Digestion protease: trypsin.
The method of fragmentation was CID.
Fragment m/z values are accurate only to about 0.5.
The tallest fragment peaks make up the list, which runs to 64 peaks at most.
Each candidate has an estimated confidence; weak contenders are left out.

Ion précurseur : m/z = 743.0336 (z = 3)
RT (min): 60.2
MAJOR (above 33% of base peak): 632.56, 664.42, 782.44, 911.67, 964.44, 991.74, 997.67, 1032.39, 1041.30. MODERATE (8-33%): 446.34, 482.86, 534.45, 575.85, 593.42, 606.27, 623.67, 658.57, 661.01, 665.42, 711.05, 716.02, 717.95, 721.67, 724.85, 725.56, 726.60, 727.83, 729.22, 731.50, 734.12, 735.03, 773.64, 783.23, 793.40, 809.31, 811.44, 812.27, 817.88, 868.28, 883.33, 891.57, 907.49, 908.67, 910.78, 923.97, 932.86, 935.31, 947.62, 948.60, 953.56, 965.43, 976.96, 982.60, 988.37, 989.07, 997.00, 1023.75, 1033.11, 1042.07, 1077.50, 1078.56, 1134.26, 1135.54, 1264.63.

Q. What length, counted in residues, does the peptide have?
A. It has 20 residues.

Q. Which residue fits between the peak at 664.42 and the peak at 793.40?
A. Taking the difference yields 128.98, in agreement with glutamate (E), residue mass 129.04.

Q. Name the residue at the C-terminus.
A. The residue is lysine (K).

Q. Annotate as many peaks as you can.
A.
446.34 y4
593.42 y5
664.42 y6
793.40 y7
907.49 y8
575.85 y11++
811.44 y15++
868.28 y16++
997.00 y18++
606.27 b5
1077.50 b9
661.01 b12++
717.95 b13++
782.44 b14++
817.88 b15++
891.57 b16++
991.74 b18++
1041.30 b19++
982.60 b18-H2O++
482.86 b8++ or y9++
632.56 y12++ or b11++
964.44 y9 or b8
665.42 y6 M+1
908.67 y8 M+1
1078.56 b9 M+1

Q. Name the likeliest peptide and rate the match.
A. SFEELKTELGEGNEAM[+15.9949]SLVK (near certain, 99%)

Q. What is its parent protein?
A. Villin-1 (CGI_10025594, K1RGK4), residues 725 to 744 (not unique: other genes encoding it, 1).

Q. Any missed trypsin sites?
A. Cleavage was missed after K6, for a total of 1.